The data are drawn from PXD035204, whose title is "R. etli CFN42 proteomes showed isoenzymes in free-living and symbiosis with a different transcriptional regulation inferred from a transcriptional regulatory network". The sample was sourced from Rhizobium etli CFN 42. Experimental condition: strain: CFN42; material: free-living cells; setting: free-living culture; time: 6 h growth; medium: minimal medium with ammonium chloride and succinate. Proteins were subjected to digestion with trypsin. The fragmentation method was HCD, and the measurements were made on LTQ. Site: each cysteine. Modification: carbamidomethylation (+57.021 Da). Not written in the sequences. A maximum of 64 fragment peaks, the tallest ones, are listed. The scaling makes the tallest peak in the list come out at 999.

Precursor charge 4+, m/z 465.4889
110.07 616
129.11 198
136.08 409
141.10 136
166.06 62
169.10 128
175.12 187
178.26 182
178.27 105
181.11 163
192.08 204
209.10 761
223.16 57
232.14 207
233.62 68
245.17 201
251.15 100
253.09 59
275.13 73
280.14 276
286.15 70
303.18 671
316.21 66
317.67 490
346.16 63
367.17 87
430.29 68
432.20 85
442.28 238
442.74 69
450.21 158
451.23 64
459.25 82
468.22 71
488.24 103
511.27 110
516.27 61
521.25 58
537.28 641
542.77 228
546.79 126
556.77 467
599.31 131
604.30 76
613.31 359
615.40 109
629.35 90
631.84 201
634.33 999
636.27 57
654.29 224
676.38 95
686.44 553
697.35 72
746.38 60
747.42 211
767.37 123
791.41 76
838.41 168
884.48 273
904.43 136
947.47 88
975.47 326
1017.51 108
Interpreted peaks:
| m/z | ion |
|---|---|
| 634.33 | y6 |
| 209.10 | b2 |
| 303.18 | y3 |
| 537.28 | y5 |
| 110.07 | imm. H |
| 317.67 | y6²⁺ |
| 556.77 | b11²⁺ |
| 136.08 | imm. Y |
| 613.31 | b12²⁺ |
| 975.47 | b10 |
| 280.14 | b3 |
| 884.48 | y8 |
| 654.29 | b7 |
| 747.42 | y7 |
| 232.14 | y2 |
| 631.84 | y12²⁺ |
| 175.12 | y1 |
| 838.41 | b9 |
| 181.11 | a2 |
| 450.21 | b5-H2O |
| 141.10 | internal PA-CO |
| 169.10 | internal PA |
| 546.79 | y10²⁺ |
| 767.37 | b8 |
| 511.27 | y9²⁺ |
| 488.24 | b10²⁺ |
| 251.15 | internal HL |
| 947.47 | a10 |
| 367.17 | b4 |
| 459.25 | internal LAHH |
| 604.30 | b12-H2O²⁺ |
| 275.13 | internal HH |
| 697.35 | b14²⁺ |
| 468.22 | b5 |
| 286.15 | y3-NH3 |
| 442.74 | y8²⁺ |
| 233.62 | y4²⁺ |
| 346.16 | internal AHH |
| 636.27 | b7-H2O |
| 223.16 | internal HL-CO |
Top hit: AHASTEGLAHHLPAYAGR
Probability correct: 99%
Mods: none
Monoisotopic mass: 1857.9234 Da
Precursor mass error: +1.6 ppm
Protein match: Phosphoglycerate kinase (pgk, Q2K4I1)
Protein's organism: Rhizobium etli
Neutral mass: 1857.926 Da
Residues the ladder does not order: A1-H2